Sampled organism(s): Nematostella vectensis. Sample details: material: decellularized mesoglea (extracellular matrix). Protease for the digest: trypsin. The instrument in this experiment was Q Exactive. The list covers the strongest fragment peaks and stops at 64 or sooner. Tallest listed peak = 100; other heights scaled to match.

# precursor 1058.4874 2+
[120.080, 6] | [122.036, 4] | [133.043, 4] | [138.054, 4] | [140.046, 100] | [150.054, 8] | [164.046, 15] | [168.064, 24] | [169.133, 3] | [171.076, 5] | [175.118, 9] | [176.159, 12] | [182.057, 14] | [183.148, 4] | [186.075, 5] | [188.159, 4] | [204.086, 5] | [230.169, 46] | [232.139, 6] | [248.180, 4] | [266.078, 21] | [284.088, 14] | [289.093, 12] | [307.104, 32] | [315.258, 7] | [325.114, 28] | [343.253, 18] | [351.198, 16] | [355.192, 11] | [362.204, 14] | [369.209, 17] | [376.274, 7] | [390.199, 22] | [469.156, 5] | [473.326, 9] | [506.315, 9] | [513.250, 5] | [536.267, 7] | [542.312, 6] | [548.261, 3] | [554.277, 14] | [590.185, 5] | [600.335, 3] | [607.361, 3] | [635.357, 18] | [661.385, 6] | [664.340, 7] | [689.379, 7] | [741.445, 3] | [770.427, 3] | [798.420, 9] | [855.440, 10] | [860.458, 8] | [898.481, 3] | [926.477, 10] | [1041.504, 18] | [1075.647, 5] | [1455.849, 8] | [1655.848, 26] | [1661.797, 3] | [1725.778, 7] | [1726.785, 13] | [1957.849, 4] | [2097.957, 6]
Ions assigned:
  175.118 y1
  548.261 y4
  1725.778 y16
  390.199 b1
  600.335 b3
  362.204 a1
  120.080 immonium F
  133.043 immonium C(cam)
  230.169 whole tag
  1726.785 y16 isotope
Potential peptides:
1. (tmt)-C(cam)PLGTSSNSFASEC(cam)NVR selected as M+1 | very weak
2. (tmt)-C(cam)PLGTSSN(deam)SFASEC(cam)NVR | very weak
Either deamidation, or the instrument picked a heavier isotope.